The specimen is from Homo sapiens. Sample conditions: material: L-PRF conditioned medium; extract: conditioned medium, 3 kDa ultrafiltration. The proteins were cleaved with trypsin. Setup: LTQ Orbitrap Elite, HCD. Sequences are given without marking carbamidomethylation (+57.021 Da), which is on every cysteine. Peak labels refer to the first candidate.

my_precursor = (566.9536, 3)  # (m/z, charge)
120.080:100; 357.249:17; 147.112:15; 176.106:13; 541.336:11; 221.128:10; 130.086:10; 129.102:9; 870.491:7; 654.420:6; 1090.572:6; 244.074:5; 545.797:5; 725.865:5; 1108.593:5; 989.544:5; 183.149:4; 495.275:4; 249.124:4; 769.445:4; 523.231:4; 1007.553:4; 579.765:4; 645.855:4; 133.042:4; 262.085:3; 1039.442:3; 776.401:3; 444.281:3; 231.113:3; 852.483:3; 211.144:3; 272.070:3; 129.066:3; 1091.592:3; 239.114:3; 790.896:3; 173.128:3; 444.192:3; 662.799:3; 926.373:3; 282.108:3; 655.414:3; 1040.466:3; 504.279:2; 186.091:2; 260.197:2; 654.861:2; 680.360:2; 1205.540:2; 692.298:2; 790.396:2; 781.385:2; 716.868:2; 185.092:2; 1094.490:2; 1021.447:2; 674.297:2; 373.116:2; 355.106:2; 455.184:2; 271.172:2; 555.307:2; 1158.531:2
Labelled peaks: 147.11 (y1 +K) | 260.20 (y2 +L) | 357.25 (y3 +P) | 444.28 (y4 +S) | 541.34 (y5 +P) | 271.17 (y5^2+) | 654.42 (y6 +L) | 769.45 (y7 +D) | 870.49 (y8 +T) | 1007.55 (y9 +H) | 504.28 (y9^2+) | 545.80 (y10^2+ +T[Dehydrated]) | 645.86 (y12^2+ +TV) | 725.87 (y13^2+ +C) | 776.40 (y14^2+ +T) | 249.12 (b2 +FT) | 692.30 (b6) | 523.23 (b9^2+ +HTD) | 1158.53 (b10 +L) | 579.77 (b10^2+) | 129.10 (y1-18) | 130.09 (y1-17) | 852.48 (y8-18) | 989.54 (y9-18) | 495.28 (y9-18^2+) | 716.87 (y13-18^2+) | 231.11 (b2-18) | 674.30 (b6-18) | 662.80 (b12-18^2+) | 221.13 (a2) | 183.15 (int. LP-28) | 185.09 (int. PS) | 211.14 (int. LP) | 239.11 (int. HT) | 244.07 (int. TC-18) | 262.09 (int. TC) | 444.19 (int. CTVT[Dehydrated]) | 120.08 (F immonium) | 133.04 (C(cam) immonium)
Suggested sequence: FTCTVT[Dehydrated]HTDLPSPLK
Probability correct: 75%
Not ruled out: FTCT[Dehydrated]VTHTDLPSPLK, 10%
These differ only in where the modification sits.
Precursor neutral mass: 1697.839 Da